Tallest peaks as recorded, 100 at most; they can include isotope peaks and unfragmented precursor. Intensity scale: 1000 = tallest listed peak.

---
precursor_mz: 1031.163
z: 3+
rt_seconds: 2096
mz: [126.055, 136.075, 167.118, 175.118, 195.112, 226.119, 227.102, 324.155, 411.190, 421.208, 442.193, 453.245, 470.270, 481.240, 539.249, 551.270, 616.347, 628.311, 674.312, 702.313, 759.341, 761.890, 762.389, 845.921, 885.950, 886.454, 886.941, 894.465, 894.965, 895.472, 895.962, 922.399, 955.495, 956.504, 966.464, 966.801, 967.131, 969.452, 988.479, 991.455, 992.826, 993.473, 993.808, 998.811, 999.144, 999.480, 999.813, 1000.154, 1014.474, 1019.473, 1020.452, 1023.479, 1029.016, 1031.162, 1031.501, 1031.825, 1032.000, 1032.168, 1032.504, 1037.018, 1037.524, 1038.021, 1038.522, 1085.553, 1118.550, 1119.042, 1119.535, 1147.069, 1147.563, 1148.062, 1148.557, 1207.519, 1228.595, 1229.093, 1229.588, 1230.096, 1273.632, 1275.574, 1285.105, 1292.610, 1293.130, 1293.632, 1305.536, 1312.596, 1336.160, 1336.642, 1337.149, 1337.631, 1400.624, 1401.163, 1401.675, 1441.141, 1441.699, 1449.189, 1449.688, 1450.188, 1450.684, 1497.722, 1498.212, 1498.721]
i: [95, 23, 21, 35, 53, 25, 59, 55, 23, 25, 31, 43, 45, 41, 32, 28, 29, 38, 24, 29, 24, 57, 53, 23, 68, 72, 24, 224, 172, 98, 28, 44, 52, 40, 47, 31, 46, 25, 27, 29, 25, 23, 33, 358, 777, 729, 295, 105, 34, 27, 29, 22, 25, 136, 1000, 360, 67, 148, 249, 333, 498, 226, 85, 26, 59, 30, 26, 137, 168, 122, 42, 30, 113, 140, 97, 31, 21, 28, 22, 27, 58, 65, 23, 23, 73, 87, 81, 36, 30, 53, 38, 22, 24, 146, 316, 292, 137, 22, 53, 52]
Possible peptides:
1) PPPESQYGYPGMPPAPQGREPYPQPPTR (99%)
Measured neutral mass: 3090.467 Da
Peak labels: y27(3+) isotope 999.144, y27(3+) 2nd isotope 999.480, y19(2+) isotope 1037.524, y27(3+) 998.811, y19(2+) 1037.018, y26(2+) isotope 1449.688, y27(3+) 3rd isotope 999.813, y26(2+) 2nd isotope 1450.188, y19(2+) 2nd isotope 1038.021, y16(2+) 894.465, y16(2+) isotope 894.965, y21(2+) isotope 1147.563, y26(2+) 1449.189, y22(2+) isotope 1229.093, y21(2+) 1147.069, y26(2+) 3rd isotope 1450.684, p(3+) 1031.162, y21(2+) 2nd isotope 1148.062, y22(2+) 1228.595, y16(2+) 2nd isotope 895.472, y22(2+) 2nd isotope 1229.588, y19(2+) 3rd isotope 1038.522, y24(2+) 1336.160, y16-17(2+) isotope 886.454, y16-17(2+) 885.950, y20(2+) 1118.550, y13(2+) 761.890, PPE internal 324.155, y13(2+) isotope 762.389, y27(2+) isotope 1498.212, b2 195.112, y8 955.495, y27(2+) 2nd isotope 1498.721, y26(3+) 966.464, y26(3+) 2nd isotope 967.131, y4 470.270, y4-17 453.245, y21(2+) 3rd isotope 1148.557, y8 isotope 956.504, y1 175.118, PPESQ internal 539.249, PESQ internal 442.193, y22(2+) 3rd isotope 1230.096, y26(3+) isotope 966.801, y20(2+) isotope 1119.042, PPESQY internal 702.313, y18(2+) 988.479, y23(2+) 1292.610, y20(2+) 2nd isotope 1119.535, b4 421.208, y15(2+) 845.921, imm. Y 136.075, PPES internal 411.190, y27(2+) 1497.722, a2 167.118

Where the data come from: Recorded for this sample: run type: standard. MS2 fragmentation method: HCD. Material: synthetic peptides.